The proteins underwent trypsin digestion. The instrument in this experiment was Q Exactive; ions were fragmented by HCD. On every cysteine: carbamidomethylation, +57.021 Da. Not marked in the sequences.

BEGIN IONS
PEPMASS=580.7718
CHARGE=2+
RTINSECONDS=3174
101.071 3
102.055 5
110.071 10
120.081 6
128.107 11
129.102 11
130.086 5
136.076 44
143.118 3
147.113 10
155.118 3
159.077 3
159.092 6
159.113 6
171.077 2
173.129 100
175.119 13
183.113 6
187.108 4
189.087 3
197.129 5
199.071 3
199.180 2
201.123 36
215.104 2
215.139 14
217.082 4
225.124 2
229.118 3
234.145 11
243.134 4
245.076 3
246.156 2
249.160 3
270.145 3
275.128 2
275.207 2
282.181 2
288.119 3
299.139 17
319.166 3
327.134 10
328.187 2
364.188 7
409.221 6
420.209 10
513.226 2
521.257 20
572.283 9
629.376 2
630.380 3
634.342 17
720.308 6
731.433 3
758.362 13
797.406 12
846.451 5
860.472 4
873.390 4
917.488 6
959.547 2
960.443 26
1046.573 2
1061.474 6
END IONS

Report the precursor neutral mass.
1159.529 Da; that is (m/z − 1.00728) times 2.

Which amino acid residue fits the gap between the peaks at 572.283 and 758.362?
The separation is 186.079, consistent with tryptophan (W) at residue mass 186.079.

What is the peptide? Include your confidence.
VTSDWYYAR, probability 0.99

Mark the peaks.
ion	m/z
Imm-Y	136.076
Imm-W	159.092
internal TS-H2O	171.077
a2	173.129
y1	175.119
b2-H2O	183.113
internal TS	189.087
b2	201.123
y2	246.156
b3-H2O	270.145
internal YY-CO	299.139
internal YY	327.134
y3	409.221
y4	572.283
y5	758.362
y6	873.390
y8	1061.474
Likely also present: SIYYITGESK/2 at m/z 580.80, with y1 147.113, y2 234.145, b3 364.188, y4 420.209, y5 521.257, y6 634.342, y7 797.406